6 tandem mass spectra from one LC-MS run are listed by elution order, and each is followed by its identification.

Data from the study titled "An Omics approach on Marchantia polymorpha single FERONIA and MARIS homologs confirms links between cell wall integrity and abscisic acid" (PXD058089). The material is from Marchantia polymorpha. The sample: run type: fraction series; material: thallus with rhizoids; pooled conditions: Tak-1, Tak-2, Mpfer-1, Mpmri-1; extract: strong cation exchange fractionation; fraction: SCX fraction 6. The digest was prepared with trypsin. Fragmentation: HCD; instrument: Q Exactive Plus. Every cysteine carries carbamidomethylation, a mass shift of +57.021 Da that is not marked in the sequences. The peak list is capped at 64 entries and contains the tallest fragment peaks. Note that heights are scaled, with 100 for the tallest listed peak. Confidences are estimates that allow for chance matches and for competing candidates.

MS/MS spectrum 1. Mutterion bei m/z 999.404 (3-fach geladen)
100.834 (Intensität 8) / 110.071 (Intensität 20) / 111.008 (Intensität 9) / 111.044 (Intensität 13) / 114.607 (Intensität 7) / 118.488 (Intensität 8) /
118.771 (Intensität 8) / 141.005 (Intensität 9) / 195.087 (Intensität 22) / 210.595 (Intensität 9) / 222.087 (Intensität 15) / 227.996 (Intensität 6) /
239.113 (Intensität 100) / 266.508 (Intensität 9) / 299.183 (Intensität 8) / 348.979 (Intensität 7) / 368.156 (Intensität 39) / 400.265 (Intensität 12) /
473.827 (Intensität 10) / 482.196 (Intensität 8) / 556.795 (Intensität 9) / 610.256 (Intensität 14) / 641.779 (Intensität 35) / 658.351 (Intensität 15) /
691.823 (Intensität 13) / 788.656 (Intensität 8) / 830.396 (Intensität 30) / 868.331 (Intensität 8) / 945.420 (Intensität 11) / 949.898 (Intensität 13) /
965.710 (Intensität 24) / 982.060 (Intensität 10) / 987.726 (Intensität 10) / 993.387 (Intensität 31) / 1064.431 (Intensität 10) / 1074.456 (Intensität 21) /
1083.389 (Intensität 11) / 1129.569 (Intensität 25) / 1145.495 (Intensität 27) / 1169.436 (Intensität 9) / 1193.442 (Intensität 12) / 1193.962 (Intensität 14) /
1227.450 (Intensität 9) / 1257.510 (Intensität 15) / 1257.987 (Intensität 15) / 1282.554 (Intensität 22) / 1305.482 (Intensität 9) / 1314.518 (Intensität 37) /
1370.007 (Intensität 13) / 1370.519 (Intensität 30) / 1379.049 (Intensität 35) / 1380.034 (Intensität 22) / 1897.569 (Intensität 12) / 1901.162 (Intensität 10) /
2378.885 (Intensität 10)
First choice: THENGAEEDDEEEEVHAEDGDEEKPR picked at isotope +1
Est. probability: 0.99
Bond coverage: 13 of 25
Observed mass: 2995.190 Da (M+1 peak)
Fragment assignments:
100.834 (Intensität 8) <none> / 110.071 (Intensität 20) <immonium H> / 111.008 (Intensität 9) <none> / 111.044 (Intensität 13) <none> / 114.607 (Intensität 7) <none> / 118.488 (Intensität 8) <none> /
118.771 (Intensität 8) <none> / 141.005 (Intensität 9) <none> / 195.087 (Intensität 22) <none> / 210.595 (Intensität 9) <none> / 222.087 (Intensität 15) <none> / 227.996 (Intensität 6) <none> /
239.113 (Intensität 100) <b2> / 266.508 (Intensität 9) <none> / 299.183 (Intensität 8) <none> / 348.979 (Intensität 7) <none> / 368.156 (Intensität 39) <b3> / 400.265 (Intensität 12) <y3> /
473.827 (Intensität 10) <none> / 482.196 (Intensität 8) <b4> / 556.795 (Intensität 9) <none> / 610.256 (Intensität 14) <b6> / 641.779 (Intensität 35) <y11++> / 658.351 (Intensität 15) <y5> /
691.823 (Intensität 13) <none> / 788.656 (Intensität 8) <none> / 830.396 (Intensität 30) <y7> / 868.331 (Intensität 8) <b8> / 945.420 (Intensität 11) <y8> / 949.898 (Intensität 13) <none> /
965.710 (Intensität 24) <none> / 982.060 (Intensität 10) <none> / 987.726 (Intensität 10) <none> / 993.387 (Intensität 31) <parent-NH3+++> / 1064.431 (Intensität 10) <y18++> / 1074.456 (Intensität 21) <y9> /
1083.389 (Intensität 11) <b19++> / 1129.569 (Intensität 25) <none> / 1145.495 (Intensität 27) <y10> / 1169.436 (Intensität 9) <b21++> / 1193.442 (Intensität 12) <none> / 1193.962 (Intensität 14) <none> /
1227.450 (Intensität 9) <b11> / 1257.510 (Intensität 15) <y22++> / 1257.987 (Intensität 15) <none> / 1282.554 (Intensität 22) <y11> / 1305.482 (Intensität 9) <none> / 1314.518 (Intensität 37) <y23++> /
1370.007 (Intensität 13) <none> / 1370.519 (Intensität 30) <y24-NH3++> / 1379.049 (Intensität 35) <y24++> / 1380.034 (Intensität 22) <none> / 1897.569 (Intensität 12) <none> / 1901.162 (Intensität 10) <none> /
2378.885 (Intensität 10) <none>

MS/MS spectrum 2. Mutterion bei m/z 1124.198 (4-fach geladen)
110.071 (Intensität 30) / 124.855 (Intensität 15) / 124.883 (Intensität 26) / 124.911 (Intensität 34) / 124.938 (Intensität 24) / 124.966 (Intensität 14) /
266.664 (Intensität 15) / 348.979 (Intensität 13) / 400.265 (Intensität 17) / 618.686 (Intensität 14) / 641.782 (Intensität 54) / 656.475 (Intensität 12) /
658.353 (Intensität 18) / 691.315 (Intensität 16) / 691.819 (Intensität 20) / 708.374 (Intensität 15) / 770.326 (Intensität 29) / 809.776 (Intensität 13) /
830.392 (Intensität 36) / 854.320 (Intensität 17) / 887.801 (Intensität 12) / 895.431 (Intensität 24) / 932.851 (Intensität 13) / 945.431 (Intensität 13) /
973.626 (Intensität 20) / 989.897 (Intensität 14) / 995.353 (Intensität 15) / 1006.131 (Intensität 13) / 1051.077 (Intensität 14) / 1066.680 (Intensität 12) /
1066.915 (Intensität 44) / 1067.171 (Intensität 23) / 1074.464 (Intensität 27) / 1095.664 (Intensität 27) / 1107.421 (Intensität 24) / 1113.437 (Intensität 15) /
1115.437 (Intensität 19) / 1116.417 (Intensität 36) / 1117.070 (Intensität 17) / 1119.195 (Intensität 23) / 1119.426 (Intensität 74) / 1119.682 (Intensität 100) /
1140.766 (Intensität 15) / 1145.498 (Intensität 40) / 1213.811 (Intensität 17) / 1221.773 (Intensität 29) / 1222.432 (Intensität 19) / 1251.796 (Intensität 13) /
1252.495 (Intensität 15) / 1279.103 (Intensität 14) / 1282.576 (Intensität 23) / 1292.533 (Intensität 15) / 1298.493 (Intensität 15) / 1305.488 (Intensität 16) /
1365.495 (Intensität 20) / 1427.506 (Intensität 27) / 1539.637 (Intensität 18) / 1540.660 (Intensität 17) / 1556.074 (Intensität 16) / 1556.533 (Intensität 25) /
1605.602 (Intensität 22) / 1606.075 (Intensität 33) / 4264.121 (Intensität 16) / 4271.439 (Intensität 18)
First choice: IDDEEHDNEEDRTHENGAEEDDEEEEVHAEDGDEEKPR picked at isotope +2
Est. probability: 0.85
Also possible: IDDEEHDNEEDRTHEN[+0.9840]GAEEDDEEEEVHAEDGDEEKPR picked at isotope +1 (0.05)
Bond coverage: 11 of 37
Observed mass: 4492.763 Da (M+2 peak)
Fragment assignments for the leading candidate:
110.071 (Intensität 30) <immonium H> / 124.855 (Intensität 15) <none> / 124.883 (Intensität 26) <none> / 124.911 (Intensität 34) <none> / 124.938 (Intensität 24) <none> / 124.966 (Intensität 14) <none> /
266.664 (Intensität 15) <none> / 348.979 (Intensität 13) <none> / 400.265 (Intensität 17) <y3> / 618.686 (Intensität 14) <none> / 641.782 (Intensität 54) <y11++> / 656.475 (Intensität 12) <none> /
658.353 (Intensität 18) <y5> / 691.315 (Intensität 16) <y12++> / 691.819 (Intensität 20) <y12++ iso1> / 708.374 (Intensität 15) <none> / 770.326 (Intensität 29) <none> / 809.776 (Intensität 13) <none> /
830.392 (Intensität 36) <y7> / 854.320 (Intensität 17) <b7> / 887.801 (Intensität 12) <none> / 895.431 (Intensität 24) <none> / 932.851 (Intensität 13) <b15++> / 945.431 (Intensität 13) <y8> /
973.626 (Intensität 20) <none> / 989.897 (Intensität 14) <b16++> / 995.353 (Intensität 15) <none> / 1006.131 (Intensität 13) <none> / 1051.077 (Intensität 14) <none> / 1066.680 (Intensität 12) <none> /
1066.915 (Intensität 44) <none> / 1067.171 (Intensität 23) <none> / 1074.464 (Intensität 27) <y9> / 1095.664 (Intensität 27) <none> / 1107.421 (Intensität 24) <none> / 1113.437 (Intensität 15) <none> /
1115.437 (Intensität 19) <none> / 1116.417 (Intensität 36) <b28+++> / 1117.070 (Intensität 17) <none> / 1119.195 (Intensität 23) <parent-H2O++++> / 1119.426 (Intensität 74) <parent-NH3++++> / 1119.682 (Intensität 100) <parent-NH3++++ iso1> /
1140.766 (Intensität 15) <none> / 1145.498 (Intensität 40) <y10> / 1213.811 (Intensität 17) <none> / 1221.773 (Intensität 29) <none> / 1222.432 (Intensität 19) <none> / 1251.796 (Intensität 13) <none> /
1252.495 (Intensität 15) <none> / 1279.103 (Intensität 14) <none> / 1282.576 (Intensität 23) <y11> / 1292.533 (Intensität 15) <none> / 1298.493 (Intensität 15) <none> / 1305.488 (Intensität 16) <none> /
1365.495 (Intensität 20) <none> / 1427.506 (Intensität 27) <none> / 1539.637 (Intensität 18) <none> / 1540.660 (Intensität 17) <none> / 1556.074 (Intensität 16) <b26++> / 1556.533 (Intensität 25) <none> /
1605.602 (Intensität 22) <b27++> / 1606.075 (Intensität 33) <none> / 4264.121 (Intensität 16) <none> / 4271.439 (Intensität 18) <none>

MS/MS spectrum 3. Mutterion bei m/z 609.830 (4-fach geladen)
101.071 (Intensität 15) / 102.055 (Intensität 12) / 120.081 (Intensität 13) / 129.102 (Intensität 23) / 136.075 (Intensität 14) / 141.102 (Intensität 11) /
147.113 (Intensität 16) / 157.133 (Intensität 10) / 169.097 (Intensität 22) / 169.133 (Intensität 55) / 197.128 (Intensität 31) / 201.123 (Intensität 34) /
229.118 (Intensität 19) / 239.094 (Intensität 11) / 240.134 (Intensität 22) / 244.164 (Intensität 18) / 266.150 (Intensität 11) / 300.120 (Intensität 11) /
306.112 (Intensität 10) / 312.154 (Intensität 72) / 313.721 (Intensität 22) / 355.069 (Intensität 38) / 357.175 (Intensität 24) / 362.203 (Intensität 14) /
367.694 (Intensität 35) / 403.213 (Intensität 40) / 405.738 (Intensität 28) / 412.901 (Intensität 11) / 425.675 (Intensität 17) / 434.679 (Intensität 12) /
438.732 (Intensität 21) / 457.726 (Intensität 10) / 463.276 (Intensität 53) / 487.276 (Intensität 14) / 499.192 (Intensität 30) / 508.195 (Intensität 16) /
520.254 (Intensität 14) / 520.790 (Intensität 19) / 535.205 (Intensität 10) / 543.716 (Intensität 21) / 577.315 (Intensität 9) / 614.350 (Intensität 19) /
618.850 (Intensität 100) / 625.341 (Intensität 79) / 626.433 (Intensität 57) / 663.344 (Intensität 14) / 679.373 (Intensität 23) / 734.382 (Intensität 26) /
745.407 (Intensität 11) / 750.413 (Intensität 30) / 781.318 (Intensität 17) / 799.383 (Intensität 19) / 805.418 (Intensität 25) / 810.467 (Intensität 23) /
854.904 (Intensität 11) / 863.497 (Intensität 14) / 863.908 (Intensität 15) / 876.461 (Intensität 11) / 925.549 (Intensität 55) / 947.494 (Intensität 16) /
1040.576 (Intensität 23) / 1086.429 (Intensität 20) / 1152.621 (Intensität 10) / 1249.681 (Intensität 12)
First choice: THEPVVAAAAPAAPPASSPVAVEAPK picked at isotope +1
Est. probability: 0.90
Bond coverage: 11 of 25
Observed mass: 2435.291 Da (M+1 peak)
Fragment assignments:
101.071 (Intensität 15) <none> / 102.055 (Intensität 12) <immonium E> / 120.081 (Intensität 13) <none> / 129.102 (Intensität 23) <y1-H2O> / 136.075 (Intensität 14) <none> / 141.102 (Intensität 11) <none> /
147.113 (Intensität 16) <y1> / 157.133 (Intensität 10) <none> / 169.097 (Intensität 22) <none> / 169.133 (Intensität 55) <none> / 197.128 (Intensität 31) <none> / 201.123 (Intensität 34) <none> /
229.118 (Intensität 19) <none> / 239.094 (Intensität 11) <none> / 240.134 (Intensität 22) <int AAP> / 244.164 (Intensität 18) <y2> / 266.150 (Intensität 11) <int APP> / 300.120 (Intensität 11) <none> /
306.112 (Intensität 10) <none> / 312.154 (Intensität 72) <none> / 313.721 (Intensität 22) <none> / 355.069 (Intensität 38) <none> / 357.175 (Intensität 24) <none> / 362.203 (Intensität 14) <none> /
367.694 (Intensität 35) <b7++> / 403.213 (Intensität 40) <b8++> / 405.738 (Intensität 28) <y8++> / 412.901 (Intensität 11) <none> / 425.675 (Intensität 17) <none> / 434.679 (Intensität 12) <none> /
438.732 (Intensität 21) <b9++> / 457.726 (Intensität 10) <none> / 463.276 (Intensität 53) <none> / 487.276 (Intensität 14) <none> / 499.192 (Intensität 30) <none> / 508.195 (Intensität 16) <none> /
520.254 (Intensität 14) <none> / 520.790 (Intensität 19) <none> / 535.205 (Intensität 10) <none> / 543.716 (Intensität 21) <none> / 577.315 (Intensität 9) <none> / 614.350 (Intensität 19) <y6> /
618.850 (Intensität 100) <none> / 625.341 (Intensität 79) <y13++> / 626.433 (Intensität 57) <none> / 663.344 (Intensität 14) <b6> / 679.373 (Intensität 23) <none> / 734.382 (Intensität 26) <b7> /
745.407 (Intensität 11) <none> / 750.413 (Intensität 30) <none> / 781.318 (Intensität 17) <none> / 799.383 (Intensität 19) <none> / 805.418 (Intensität 25) <b8> / 810.467 (Intensität 23) <y8> /
854.904 (Intensität 11) <none> / 863.497 (Intensität 14) <none> / 863.908 (Intensität 15) <none> / 876.461 (Intensität 11) <b9> / 925.549 (Intensität 55) <none> / 947.494 (Intensität 16) <b10> /
1040.576 (Intensität 23) <none> / 1086.429 (Intensität 20) <none> / 1152.621 (Intensität 10) <y12> / 1249.681 (Intensität 12) <y13>

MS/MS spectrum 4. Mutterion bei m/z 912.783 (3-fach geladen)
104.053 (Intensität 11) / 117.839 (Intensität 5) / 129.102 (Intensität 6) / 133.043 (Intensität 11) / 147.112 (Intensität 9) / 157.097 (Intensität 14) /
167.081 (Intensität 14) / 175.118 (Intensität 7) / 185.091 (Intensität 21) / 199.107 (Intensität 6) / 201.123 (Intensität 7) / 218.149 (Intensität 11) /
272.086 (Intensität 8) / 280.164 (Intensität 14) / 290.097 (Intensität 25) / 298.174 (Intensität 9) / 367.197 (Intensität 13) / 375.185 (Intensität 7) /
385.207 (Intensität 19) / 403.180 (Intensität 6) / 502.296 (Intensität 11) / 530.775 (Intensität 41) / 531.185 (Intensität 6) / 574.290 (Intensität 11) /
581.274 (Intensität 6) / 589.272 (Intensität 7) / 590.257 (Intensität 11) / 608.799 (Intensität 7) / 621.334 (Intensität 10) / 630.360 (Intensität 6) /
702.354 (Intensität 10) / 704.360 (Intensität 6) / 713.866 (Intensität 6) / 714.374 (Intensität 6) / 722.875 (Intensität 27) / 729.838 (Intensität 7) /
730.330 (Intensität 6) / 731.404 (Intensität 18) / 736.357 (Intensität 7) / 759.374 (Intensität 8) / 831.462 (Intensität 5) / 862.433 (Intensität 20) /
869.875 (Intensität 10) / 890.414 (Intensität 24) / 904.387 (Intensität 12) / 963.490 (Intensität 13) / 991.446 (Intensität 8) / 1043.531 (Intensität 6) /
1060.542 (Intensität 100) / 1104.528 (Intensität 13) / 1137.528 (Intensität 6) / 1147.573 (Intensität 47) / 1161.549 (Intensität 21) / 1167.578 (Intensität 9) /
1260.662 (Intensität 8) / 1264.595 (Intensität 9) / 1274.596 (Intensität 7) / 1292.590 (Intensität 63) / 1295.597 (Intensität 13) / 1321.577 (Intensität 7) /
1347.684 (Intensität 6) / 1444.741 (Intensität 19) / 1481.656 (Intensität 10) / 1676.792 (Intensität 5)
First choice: SSDLPPHQEIGMPSLSPTMTQGNIAK
Est. probability: 0.99
Bond coverage: 16 of 25
Observed mass: 2735.327 Da
Specificity: one end was not made by the enzyme
Fragment assignments:
104.053 (Intensität 11) <immonium M> / 117.839 (Intensität 5) <none> / 129.102 (Intensität 6) <y1-H2O> / 133.043 (Intensität 11) <none> / 147.112 (Intensität 9) <y1> / 157.097 (Intensität 14) <int PS-CO> /
167.081 (Intensität 14) <int PS-H2O> / 175.118 (Intensität 7) <none> / 185.091 (Intensität 21) <int PS> / 199.107 (Intensität 6) <int PT> / 201.123 (Intensität 7) <y2-NH3> / 218.149 (Intensität 11) <y2> /
272.086 (Intensität 8) <b3-H2O> / 280.164 (Intensität 14) <int PSL-H2O> / 290.097 (Intensität 25) <b3> / 298.174 (Intensität 9) <int PSL> / 367.197 (Intensität 13) <none> / 375.185 (Intensität 7) <a4> /
385.207 (Intensität 19) <int PSLS> / 403.180 (Intensität 6) <b4> / 502.296 (Intensität 11) <y5> / 530.775 (Intensität 41) <y10++> / 531.185 (Intensität 6) <none> / 574.290 (Intensität 11) <y11++> /
581.274 (Intensität 6) <b11++> / 589.272 (Intensität 7) <int PPHQE> / 590.257 (Intensität 11) <none> / 608.799 (Intensität 7) <none> / 621.334 (Intensität 10) <none> / 630.360 (Intensität 6) <y6> /
702.354 (Intensität 10) <int PPHQEI> / 704.360 (Intensität 6) <none> / 713.866 (Intensität 6) <y14-H2O++> / 714.374 (Intensität 6) <y7-NH3> / 722.875 (Intensität 27) <y14++> / 729.838 (Intensität 7) <b14-H2O++> /
730.330 (Intensität 6) <b14-NH3++> / 731.404 (Intensität 18) <y7> / 736.357 (Intensität 7) <none> / 759.374 (Intensität 8) <none> / 831.462 (Intensität 5) <none> / 862.433 (Intensität 20) <none> /
869.875 (Intensität 10) <none> / 890.414 (Intensität 24) <none> / 904.387 (Intensität 12) <none> / 963.490 (Intensität 13) <y9> / 991.446 (Intensität 8) <b9> / 1043.531 (Intensität 6) <none> /
1060.542 (Intensität 100) <y10> / 1104.528 (Intensität 13) <b10> / 1137.528 (Intensität 6) <b22-H2O++> / 1147.573 (Intensität 47) <y11> / 1161.549 (Intensität 21) <b11> / 1167.578 (Intensität 9) <y22++> /
1260.662 (Intensität 8) <y12> / 1264.595 (Intensität 9) <a12> / 1274.596 (Intensität 7) <none> / 1292.590 (Intensität 63) <b12> / 1295.597 (Intensität 13) <none> / 1321.577 (Intensität 7) <none> /
1347.684 (Intensität 6) <y13> / 1444.741 (Intensität 19) <y14> / 1481.656 (Intensität 10) <none> / 1676.792 (Intensität 5) <b16>

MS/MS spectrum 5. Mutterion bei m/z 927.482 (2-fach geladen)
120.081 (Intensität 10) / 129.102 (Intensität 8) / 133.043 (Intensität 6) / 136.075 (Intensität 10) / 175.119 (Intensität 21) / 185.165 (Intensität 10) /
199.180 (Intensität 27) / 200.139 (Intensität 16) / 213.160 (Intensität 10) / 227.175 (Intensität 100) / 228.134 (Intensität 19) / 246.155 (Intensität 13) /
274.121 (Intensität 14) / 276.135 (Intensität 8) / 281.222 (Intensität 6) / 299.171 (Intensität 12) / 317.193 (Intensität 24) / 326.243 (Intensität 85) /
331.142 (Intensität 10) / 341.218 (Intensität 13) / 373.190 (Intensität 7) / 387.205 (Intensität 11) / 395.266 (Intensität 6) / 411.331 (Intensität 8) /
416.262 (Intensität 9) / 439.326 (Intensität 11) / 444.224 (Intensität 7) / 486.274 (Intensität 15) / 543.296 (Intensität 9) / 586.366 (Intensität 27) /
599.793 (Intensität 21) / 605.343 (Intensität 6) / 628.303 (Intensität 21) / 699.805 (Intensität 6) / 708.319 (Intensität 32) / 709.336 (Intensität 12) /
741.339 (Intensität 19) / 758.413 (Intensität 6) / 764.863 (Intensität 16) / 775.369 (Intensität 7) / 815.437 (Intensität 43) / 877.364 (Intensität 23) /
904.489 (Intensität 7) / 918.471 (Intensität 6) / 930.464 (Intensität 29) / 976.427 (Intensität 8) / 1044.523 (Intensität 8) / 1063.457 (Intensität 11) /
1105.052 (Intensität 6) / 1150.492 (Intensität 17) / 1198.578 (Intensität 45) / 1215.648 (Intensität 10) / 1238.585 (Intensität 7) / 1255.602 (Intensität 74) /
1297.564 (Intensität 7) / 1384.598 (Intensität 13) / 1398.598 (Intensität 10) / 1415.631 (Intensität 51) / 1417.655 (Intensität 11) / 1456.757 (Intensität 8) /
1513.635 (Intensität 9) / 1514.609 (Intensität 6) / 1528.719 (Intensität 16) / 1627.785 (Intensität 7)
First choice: ILVICGPGNN[+0.9840]GGDGLVAAR
Est. probability: 0.99
Bond coverage: 13 of 18
Observed mass: 1852.949 Da
Fragment assignments:
120.081 (Intensität 10) <none> / 129.102 (Intensität 8) <none> / 133.043 (Intensität 6) <immonium C(cam)> / 136.075 (Intensität 10) <none> / 175.119 (Intensität 21) <y1> / 185.165 (Intensität 10) <int LV-CO> /
199.180 (Intensität 27) <a2> / 200.139 (Intensität 16) <none> / 213.160 (Intensität 10) <int LV> / 227.175 (Intensität 100) <b2> / 228.134 (Intensität 19) <none> / 246.155 (Intensität 13) <y2> /
274.121 (Intensität 14) <int IC> / 276.135 (Intensität 8) <none> / 281.222 (Intensität 6) <none> / 299.171 (Intensität 12) <none> / 317.193 (Intensität 24) <y3> / 326.243 (Intensität 85) <b3> /
331.142 (Intensität 10) <int ICG> / 341.218 (Intensität 13) <int GLVA> / 373.190 (Intensität 7) <int VIC> / 387.205 (Intensität 11) <none> / 395.266 (Intensität 6) <none> / 411.331 (Intensität 8) <a4> /
416.262 (Intensität 9) <y4> / 439.326 (Intensität 11) <b4> / 444.224 (Intensität 7) <none> / 486.274 (Intensität 15) <int LVIC> / 543.296 (Intensität 9) <none> / 586.366 (Intensität 27) <y6> /
599.793 (Intensität 21) <y13++> / 605.343 (Intensität 6) <none> / 628.303 (Intensität 21) <y14++> / 699.805 (Intensität 6) <y15-NH3++> / 708.319 (Intensität 32) <y15++> / 709.336 (Intensität 12) <none> /
741.339 (Intensität 19) <none> / 758.413 (Intensität 6) <y8> / 764.863 (Intensität 16) <y16++> / 775.369 (Intensität 7) <none> / 815.437 (Intensität 43) <y9> / 877.364 (Intensität 23) <none> /
904.489 (Intensität 7) <none> / 918.471 (Intensität 6) <parent-H2O++> / 930.464 (Intensität 29) <y10> / 976.427 (Intensität 8) <none> / 1044.523 (Intensität 8) <none> / 1063.457 (Intensität 11) <none> /
1105.052 (Intensität 6) <none> / 1150.492 (Intensität 17) <none> / 1198.578 (Intensität 45) <y13> / 1215.648 (Intensität 10) <none> / 1238.585 (Intensität 7) <y14-NH3> / 1255.602 (Intensität 74) <y14> /
1297.564 (Intensität 7) <none> / 1384.598 (Intensität 13) <none> / 1398.598 (Intensität 10) <y15-NH3> / 1415.631 (Intensität 51) <y15> / 1417.655 (Intensität 11) <none> / 1456.757 (Intensität 8) <none> /
1513.635 (Intensität 9) <none> / 1514.609 (Intensität 6) <none> / 1528.719 (Intensität 16) <y16> / 1627.785 (Intensität 7) <y17>

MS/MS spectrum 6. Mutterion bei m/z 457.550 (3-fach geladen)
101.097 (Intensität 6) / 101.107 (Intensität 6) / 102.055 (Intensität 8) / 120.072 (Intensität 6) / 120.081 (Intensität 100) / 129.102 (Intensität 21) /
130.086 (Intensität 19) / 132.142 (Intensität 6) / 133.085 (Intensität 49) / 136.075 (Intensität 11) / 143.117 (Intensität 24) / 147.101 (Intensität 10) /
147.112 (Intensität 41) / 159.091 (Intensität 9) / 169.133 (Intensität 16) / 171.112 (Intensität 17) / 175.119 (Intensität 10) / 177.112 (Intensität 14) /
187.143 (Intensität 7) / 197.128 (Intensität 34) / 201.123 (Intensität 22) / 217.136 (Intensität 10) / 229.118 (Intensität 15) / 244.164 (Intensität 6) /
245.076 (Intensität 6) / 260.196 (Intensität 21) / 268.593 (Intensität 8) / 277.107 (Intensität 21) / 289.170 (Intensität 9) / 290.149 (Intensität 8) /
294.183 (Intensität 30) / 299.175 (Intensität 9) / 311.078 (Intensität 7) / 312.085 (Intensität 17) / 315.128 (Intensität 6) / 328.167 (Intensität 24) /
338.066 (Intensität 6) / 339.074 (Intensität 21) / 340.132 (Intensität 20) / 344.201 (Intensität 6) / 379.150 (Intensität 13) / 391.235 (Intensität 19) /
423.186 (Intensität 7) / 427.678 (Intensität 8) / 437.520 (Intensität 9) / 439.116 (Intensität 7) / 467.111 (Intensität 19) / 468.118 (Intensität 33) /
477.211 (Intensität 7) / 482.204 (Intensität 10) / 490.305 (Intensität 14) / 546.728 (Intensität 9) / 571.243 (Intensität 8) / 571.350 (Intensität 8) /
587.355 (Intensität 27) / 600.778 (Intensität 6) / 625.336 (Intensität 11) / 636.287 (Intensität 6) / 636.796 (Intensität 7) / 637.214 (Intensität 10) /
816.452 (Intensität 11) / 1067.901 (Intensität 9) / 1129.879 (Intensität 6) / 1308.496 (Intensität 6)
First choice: VANEIGFPVMIK, carrying an iron(III) ion in place of three protons (+52.911 Da) at an undetermined site
Est. probability: 0.90
Observed mass: 1369.628 Da
Fragment assignments:
101.097 (Intensität 6) <none> / 101.107 (Intensität 6) <immonium K> / 102.055 (Intensität 8) <none> / 120.072 (Intensität 6) <none> / 120.081 (Intensität 100) <immonium F> / 129.102 (Intensität 21) <y1-H2O> /
130.086 (Intensität 19) <y1-NH3> / 132.142 (Intensität 6) <none> / 133.085 (Intensität 49) <none> / 136.075 (Intensität 11) <none> / 143.117 (Intensität 24) <a2> / 147.101 (Intensität 10) <none> /
147.112 (Intensität 41) <y1> / 159.091 (Intensität 9) <none> / 169.133 (Intensität 16) <none> / 171.112 (Intensität 17) <b2> / 175.119 (Intensität 10) <none> / 177.112 (Intensität 14) <none> /
187.143 (Intensität 7) <none> / 197.128 (Intensität 34) <none> / 201.123 (Intensität 22) <none> / 217.136 (Intensität 10) <none> / 229.118 (Intensität 15) <none> / 244.164 (Intensität 6) <none> /
245.076 (Intensität 6) <none> / 260.196 (Intensität 21) <y2> / 268.593 (Intensität 8) <none> / 277.107 (Intensität 21) <none> / 289.170 (Intensität 9) <none> / 290.149 (Intensität 8) <none> /
294.183 (Intensität 30) <y5++> / 299.175 (Intensität 9) <none> / 311.078 (Intensität 7) <none> / 312.085 (Intensität 17) <none> / 315.128 (Intensität 6) <none> / 328.167 (Intensität 24) <int PVM> /
338.066 (Intensität 6) <none> / 339.074 (Intensität 21) <none> / 340.132 (Intensität 20) <none> / 344.201 (Intensität 6) <int VMI> / 379.150 (Intensität 13) <none> / 391.235 (Intensität 19) <y3> /
423.186 (Intensität 7) <none> / 427.678 (Intensität 8) <none> / 437.520 (Intensität 9) <none> / 439.116 (Intensität 7) <a4> / 467.111 (Intensität 19) <b4> / 468.118 (Intensität 33) <none> /
477.211 (Intensität 7) <none> / 482.204 (Intensität 10) <none> / 490.305 (Intensität 14) <y4> / 546.728 (Intensität 9) <none> / 571.243 (Intensität 8) <none> / 571.350 (Intensität 8) <none> /
587.355 (Intensität 27) <y5> / 600.778 (Intensität 6) <none> / 625.336 (Intensität 11) <none> / 636.287 (Intensität 6) <y11++> / 636.796 (Intensität 7) <none> / 637.214 (Intensität 10) <b6> /
816.452 (Intensität 11) <none> / 1067.901 (Intensität 9) <none> / 1129.879 (Intensität 6) <none> / 1308.496 (Intensität 6) <none>